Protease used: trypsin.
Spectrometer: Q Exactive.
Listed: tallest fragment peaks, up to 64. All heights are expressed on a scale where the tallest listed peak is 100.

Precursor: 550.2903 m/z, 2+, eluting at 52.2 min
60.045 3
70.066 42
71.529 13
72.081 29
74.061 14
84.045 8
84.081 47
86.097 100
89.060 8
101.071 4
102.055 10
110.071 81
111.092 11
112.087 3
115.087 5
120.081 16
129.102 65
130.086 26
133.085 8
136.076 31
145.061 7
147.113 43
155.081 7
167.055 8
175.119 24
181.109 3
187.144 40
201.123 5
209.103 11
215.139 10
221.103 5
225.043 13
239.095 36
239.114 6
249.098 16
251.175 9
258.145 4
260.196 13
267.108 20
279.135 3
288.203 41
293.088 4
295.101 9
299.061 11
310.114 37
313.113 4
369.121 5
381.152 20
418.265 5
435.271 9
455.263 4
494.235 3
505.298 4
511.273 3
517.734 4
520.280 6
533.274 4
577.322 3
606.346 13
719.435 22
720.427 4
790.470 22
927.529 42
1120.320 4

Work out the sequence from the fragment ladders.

Precursor neutral mass is 1098.566 Da (m/z 550.2903, charge state 2+).

y ions, from the C-terminus, starting at water plus a proton (19.018):
y1 147.113: +128.095 = K
y2 260.196: +113.083 = L/I
y4 418.265: +158.069 = possibly A + S, or G + T (order not shown)
y5 505.298: +87.033 = S
y6 606.346: +101.048 = T
y7 719.435: +113.089 = L/I
y8 790.470: +71.035 = A
y9 927.529: +137.059 = H
Between the last y ion and the whole peptide (MH+): 172.04 = possibly D + G (order not shown)

b ladder as read from the N-terminus, with a proton (1.007) as the base:
b? 310.114: +309.107 = an unassigned stretch
b? 381.152: +71.038 = A
b? 494.235: +113.083 = L/I

So far the sequence reads [172.04]HALTS[158.069]LK, with masses in place of the unread parts. Leu and Ile weigh the same, so both are written L.

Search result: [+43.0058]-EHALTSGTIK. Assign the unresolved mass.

The gap of 172.04 is [+43.0058]-E, calculated 172.048.
The gap of 158.069 is GT, calculated 158.069.
Peptide mass: 1098.567 Da (calculated).

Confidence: 85%
Marked peaks:
60.05	immonium S
74.06	immonium T
84.05	immonium E-H2O
84.08	immonium K-NH3
86.10	immonium L/I
102.06	immonium E
110.07	immonium H
129.10	y1-H2O
130.09	y1-NH3
145.06	a1
147.11	y1
181.11	HA-CO internal
187.14	LT-CO internal
209.10	HA internal
215.14	LT internal
260.20	y2
310.11	b2
381.15	b3
418.27	y4
455.26	y9-H2O++
494.24	b4
505.30	y5
606.35	y6
719.44	y7
790.47	y8
927.53	y9